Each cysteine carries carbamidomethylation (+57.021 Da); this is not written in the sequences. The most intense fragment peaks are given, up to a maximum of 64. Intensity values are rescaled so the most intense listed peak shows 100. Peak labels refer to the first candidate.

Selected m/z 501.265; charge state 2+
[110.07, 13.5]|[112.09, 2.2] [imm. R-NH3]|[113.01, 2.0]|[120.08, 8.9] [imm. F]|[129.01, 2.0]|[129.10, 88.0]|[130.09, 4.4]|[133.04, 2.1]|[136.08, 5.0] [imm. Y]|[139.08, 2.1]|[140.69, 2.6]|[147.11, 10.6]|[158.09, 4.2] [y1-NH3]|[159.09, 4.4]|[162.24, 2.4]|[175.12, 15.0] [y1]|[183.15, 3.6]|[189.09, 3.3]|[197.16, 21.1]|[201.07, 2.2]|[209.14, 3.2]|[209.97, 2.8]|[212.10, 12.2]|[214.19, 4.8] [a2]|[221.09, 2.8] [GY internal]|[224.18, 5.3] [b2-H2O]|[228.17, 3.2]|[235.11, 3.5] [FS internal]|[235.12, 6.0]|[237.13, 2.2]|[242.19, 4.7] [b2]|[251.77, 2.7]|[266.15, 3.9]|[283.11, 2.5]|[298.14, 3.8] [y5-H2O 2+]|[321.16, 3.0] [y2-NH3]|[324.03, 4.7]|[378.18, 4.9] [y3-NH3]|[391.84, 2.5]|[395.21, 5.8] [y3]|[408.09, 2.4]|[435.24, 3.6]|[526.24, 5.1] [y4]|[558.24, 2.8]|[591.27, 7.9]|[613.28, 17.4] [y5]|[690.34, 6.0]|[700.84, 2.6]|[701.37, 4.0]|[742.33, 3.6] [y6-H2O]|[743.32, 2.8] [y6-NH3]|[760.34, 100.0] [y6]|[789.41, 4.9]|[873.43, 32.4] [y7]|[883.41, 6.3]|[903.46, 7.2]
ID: KIFSMGYR, 0.99
Calculated mass: 1000.5164 Da; Bonds covered: 6 of 7; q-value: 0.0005; Neutral mass: 1000.515 Da

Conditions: Digest: trypsin. Recorded on Q Exactive.